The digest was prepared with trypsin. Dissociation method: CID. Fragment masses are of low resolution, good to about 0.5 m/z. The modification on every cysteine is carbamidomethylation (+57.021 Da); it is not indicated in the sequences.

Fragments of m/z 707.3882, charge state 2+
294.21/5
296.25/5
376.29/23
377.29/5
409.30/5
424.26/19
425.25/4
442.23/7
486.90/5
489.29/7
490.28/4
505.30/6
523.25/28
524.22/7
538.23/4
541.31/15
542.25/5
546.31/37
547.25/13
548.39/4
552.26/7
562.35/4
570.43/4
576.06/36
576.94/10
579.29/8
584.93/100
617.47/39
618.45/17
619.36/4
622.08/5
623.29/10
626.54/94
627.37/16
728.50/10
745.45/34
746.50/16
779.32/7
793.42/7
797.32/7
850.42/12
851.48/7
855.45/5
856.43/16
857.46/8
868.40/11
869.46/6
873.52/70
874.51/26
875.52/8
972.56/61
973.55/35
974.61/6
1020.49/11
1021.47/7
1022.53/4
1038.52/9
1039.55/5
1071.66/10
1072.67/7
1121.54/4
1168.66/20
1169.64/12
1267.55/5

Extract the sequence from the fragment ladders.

With m/z 707.3882 and charge 2+, the precursor has a neutral mass of 1412.762 Da.

y ladder, read from the C-terminal end, beginning with water plus a proton (19.018):
y? 376.29: +357.27 = residues left unassigned
y? 489.29: +113.00 = L/I
y? 546.31: +57.02 = G
y? 617.47: +71.16 = A
y? 745.45: +127.98 = K/Q
y? 873.52: +128.07 = K/Q
y? 972.56: +99.04 = V
y? 1071.66: +99.10 = V
y? 1168.66: +97.00 = P
Last y ion to whole peptide (MH+): 245.11 = a gap that may be M + N (this step gives no order)

b ladder (N-terminus first), start = proton (1.007):
b? 442.23: +441.22 = residues left unassigned
b? 541.31: +99.08 = V
b? 797.32: +256.01 = possibly K/Q + K/Q
b? 868.40: +71.08 = A
b? 1038.52: +170.12 = a gap that may be A + V, or G + L/I (this step gives no order)
b? 1267.55: +229.03 = a gap that may be D + N, or K/Q + T (this step gives no order)
From the final b ion to the full peptide (MH+, water subtracted): 128.21 = K/Q

That gives [gap 245.11]PVV(K/Q)(K/Q)AGL[gap 229.03](K/Q); these steps do not settle the rest. Each L may be isoleucine.

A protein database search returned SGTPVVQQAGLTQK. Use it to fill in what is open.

Gap 245.11 -> SGT (245.101)
Gap 229.03 -> TQ (229.106)
Whole peptide: calculated 1412.762 Da, measured 1412.762.

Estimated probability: 99%
Peak assignments: y11++ at 584.93; y12-H2O++ at 626.54; y8+ at 873.52; y9+ at 972.56; y6+ at 617.47; y5+ at 546.31; y11-H2O++ at 576.06; y9+ M+1 at 973.55; y7+ at 745.45; b6-H2O+ at 523.25; y8+ M+1 at 874.51; y3+ at 376.29; y11+ at 1168.66; b5-H2O+ at 424.26; y6+ M+1 at 618.45; y8-NH3+ at 856.43; y7+ M+1 at 746.50; b6+ at 541.31; y5+ M+1 at 547.25; y11+ M+1 at 1169.64; b9-H2O+ at 850.42; b9+ at 868.40; b11-H2O+ at 1020.49; y10+ at 1071.66; y7-NH3+ at 728.50; b11+ at 1038.52; y8-NH3+ M+1 at 857.46; b5+ at 442.23; b8+ at 797.32; y4+ at 489.29; y10+ M+1 at 1072.67; b6-H2O+ M+1 at 524.22; b9+ M+1 at 869.46; b11+ M+1 at 1039.55; y9++ at 486.90; y8-H2O+ at 855.45; b13+ at 1267.55; y3+ M+1 at 377.29; b6+ M+1 at 542.25; b12-H2O+ at 1121.54